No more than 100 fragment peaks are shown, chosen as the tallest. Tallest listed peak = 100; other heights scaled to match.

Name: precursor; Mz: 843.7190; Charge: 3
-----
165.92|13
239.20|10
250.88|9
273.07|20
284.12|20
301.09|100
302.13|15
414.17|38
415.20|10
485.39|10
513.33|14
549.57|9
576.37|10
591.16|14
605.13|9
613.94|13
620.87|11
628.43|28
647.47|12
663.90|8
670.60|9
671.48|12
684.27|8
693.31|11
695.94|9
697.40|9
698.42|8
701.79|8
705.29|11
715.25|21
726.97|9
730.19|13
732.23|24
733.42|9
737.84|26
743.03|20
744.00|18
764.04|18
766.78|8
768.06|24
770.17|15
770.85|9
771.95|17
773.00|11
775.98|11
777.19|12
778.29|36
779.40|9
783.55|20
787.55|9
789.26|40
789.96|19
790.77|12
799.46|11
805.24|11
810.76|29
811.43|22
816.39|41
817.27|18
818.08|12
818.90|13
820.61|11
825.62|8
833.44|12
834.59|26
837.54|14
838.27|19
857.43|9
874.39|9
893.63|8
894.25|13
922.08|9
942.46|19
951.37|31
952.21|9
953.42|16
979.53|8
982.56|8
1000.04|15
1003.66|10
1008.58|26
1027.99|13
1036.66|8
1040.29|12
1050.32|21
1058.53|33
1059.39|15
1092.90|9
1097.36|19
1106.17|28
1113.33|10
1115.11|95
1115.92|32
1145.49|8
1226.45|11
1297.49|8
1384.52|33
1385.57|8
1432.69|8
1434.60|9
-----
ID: YHLVDK(+8.01)EHDSAEGSHTSGQSNGR(+10.01)
Conf.: near certain, 99%
Competing matches: -
PTMs: a heavy SILAC label on K6 and a heavy SILAC label on R23; Formula: C90[13C]12H155N29[15N]6O40; Calculated mass: 2528.1395 Da; Explained intensity: 39%; Source protein: Protein argonaute-2 (AGO2, Q9UKV8); Position in protein: 815-837; Species: Homo sapiens; Observed mass: 2528.135 Da; Residues the ladder does not order: Y1-H2, D5-E7, H8-D9, S17-R23
Ions assigned:
715.25 y7
816.39 y8
953.42 y9
1040.29 y10
1097.36 y11
549.57 y11(2+)
1226.45 y12
613.94 y12(2+)
1297.49 y13
1384.52 y14
818.90 y16(2+)
1058.53 y20(2+)
1115.11 y21(2+)
301.09 b2
414.17 b3
513.33 b4
893.63 b7
1145.49 b9
1432.69 b12
789.26 b14(2+)
857.43 b15(2+)
273.07 a2
628.43 y6 or b5
951.37 y18(2+) or b17(2+)
415.20 b3 isotope
817.27 y8 isotope
1385.57 y14 isotope

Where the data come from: Sample: Homo sapiens. Instrument used: Orbitrap Fusion. Low-resolution MS/MS; allow 0.5 m/z on fragment masses.